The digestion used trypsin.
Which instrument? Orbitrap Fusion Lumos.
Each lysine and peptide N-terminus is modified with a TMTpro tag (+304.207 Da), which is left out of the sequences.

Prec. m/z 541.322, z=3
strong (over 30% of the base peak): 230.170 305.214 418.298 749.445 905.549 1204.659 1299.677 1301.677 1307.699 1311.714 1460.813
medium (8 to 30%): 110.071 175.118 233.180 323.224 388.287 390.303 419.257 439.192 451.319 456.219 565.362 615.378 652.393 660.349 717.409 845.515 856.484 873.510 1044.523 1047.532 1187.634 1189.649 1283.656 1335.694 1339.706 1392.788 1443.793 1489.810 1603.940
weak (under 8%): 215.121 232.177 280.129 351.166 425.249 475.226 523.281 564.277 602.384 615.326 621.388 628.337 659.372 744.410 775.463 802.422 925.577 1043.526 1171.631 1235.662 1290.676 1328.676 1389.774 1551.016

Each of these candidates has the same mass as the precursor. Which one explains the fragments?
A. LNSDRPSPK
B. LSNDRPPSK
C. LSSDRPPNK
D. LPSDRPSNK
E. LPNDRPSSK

D
The number of matched b and y ions is 4 for A, 4 for B, 5 for C, 11 for D and 5 for E.

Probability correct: 99%
Fragment annotation:
| m/z | ion |
|---|---|
| 451.319 | y1 |
| 565.362 | y2 |
| 652.393 | y3 |
| 749.445 | y4 |
| 905.549 | y5 |
| 1204.659 | y8 |
| 418.298 | b1 |
| 602.384 | b3 |
| 717.409 | b4 |
| 873.510 | b5 |
| 1171.631 | b8 |
| 1187.634 | y8-17 |
| 856.484 | b5-17 |
| 390.303 | a1 |
| 845.515 | a5 |
| 456.219 | internal-PSDR |
| 305.214 | intact tag |